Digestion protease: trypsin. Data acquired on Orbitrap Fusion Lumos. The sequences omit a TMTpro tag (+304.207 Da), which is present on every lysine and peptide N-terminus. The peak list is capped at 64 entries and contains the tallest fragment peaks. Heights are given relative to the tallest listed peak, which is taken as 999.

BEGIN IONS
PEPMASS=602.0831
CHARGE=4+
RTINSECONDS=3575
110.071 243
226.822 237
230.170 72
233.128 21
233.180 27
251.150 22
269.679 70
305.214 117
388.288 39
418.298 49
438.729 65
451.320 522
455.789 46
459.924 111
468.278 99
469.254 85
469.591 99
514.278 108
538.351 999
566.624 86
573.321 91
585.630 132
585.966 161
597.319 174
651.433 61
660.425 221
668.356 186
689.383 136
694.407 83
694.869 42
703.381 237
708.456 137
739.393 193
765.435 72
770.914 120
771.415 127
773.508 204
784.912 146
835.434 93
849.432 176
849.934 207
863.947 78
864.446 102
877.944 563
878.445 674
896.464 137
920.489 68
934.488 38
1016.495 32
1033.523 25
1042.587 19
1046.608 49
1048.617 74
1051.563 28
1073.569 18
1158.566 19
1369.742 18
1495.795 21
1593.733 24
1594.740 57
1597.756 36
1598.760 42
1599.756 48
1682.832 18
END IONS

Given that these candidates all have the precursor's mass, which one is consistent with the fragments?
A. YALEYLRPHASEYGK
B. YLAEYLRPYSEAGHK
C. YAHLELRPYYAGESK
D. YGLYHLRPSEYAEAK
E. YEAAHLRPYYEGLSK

E, which is YEAAHLRPYYEGLSK.

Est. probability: 99%
What each peak is: immonium H = 110.071 | int(HL) = 251.150 | y2²⁺ = 269.679 | whole tag = 305.214 | b5²⁺ = 438.729 | y1 = 451.320 | b1 = 468.278 | b9³⁺ = 469.254 | b9³⁺ isotope = 469.591 | y2 = 538.351 | b11³⁺ = 566.624 | b7²⁺ = 573.321 | b12³⁺ = 585.630 | b12³⁺ isotope = 585.966 | b2 = 597.319 | y3 = 651.433 | b3 = 668.356 | b9-NH3²⁺ = 694.869 | b9²⁺ = 703.381 | y4 = 708.456 | b4 = 739.393 | y10²⁺ = 765.435 | b10²⁺ = 784.912 | b11²⁺ = 849.432 | b11²⁺ isotope = 849.934 | b12²⁺ = 877.944 | b12²⁺ isotope = 878.445 | b13²⁺ = 934.488